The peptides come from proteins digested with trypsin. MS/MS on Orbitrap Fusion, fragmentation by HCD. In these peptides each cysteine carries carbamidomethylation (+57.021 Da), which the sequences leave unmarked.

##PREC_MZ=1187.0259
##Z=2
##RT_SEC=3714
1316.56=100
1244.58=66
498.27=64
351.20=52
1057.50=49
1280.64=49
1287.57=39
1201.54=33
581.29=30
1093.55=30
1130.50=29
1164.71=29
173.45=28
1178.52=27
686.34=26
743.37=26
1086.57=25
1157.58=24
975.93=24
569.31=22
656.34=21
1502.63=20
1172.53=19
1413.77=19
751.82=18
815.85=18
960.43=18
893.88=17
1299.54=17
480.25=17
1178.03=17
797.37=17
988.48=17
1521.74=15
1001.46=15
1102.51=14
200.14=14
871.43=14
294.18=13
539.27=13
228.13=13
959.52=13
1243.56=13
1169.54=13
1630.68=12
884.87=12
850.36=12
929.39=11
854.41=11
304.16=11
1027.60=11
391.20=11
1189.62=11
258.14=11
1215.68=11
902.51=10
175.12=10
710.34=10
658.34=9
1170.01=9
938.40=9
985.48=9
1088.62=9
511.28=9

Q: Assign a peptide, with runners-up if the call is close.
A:
#1 RHSSAFGSGNEAN(+0.98)GEQSSAFGFK: 98%

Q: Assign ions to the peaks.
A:
294.18 → y2
351.20 → y3
498.27 → y4
511.28 → a5
539.27 → b5
569.31 → y5
656.34 → y6
658.34 → a6
686.34 → b6
751.82 → b15++
815.85 → b16++
850.36 → b17-H2O++
854.41 → y8-NH3
871.43 → y8
893.88 → b18-H2O++
929.39 → b19-H2O++
938.40 → b19++
1001.46 → b10
1057.50 → y10
1102.51 → a11
1130.50 → b11
1172.53 → y11
1178.03 → p-H2O++
1178.52 → p-NH3++
1201.54 → b12
1243.56 → y12
1299.54 → b13-NH3
1316.56 → b13
1502.63 → b15
1630.68 → b16

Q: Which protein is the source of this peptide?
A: Hep/Hag repeat protein (HMPREF0397_0351, D5RAW6), residues 104 to 126.

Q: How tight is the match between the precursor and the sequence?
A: We calculate m/z 1187.0282, so the error is -1.9 ppm.

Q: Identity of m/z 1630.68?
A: The signal at m/z 1630.68 is annotated b16: the first 16 residues (RHSSAFGSGNEANGEQ), charge 1+.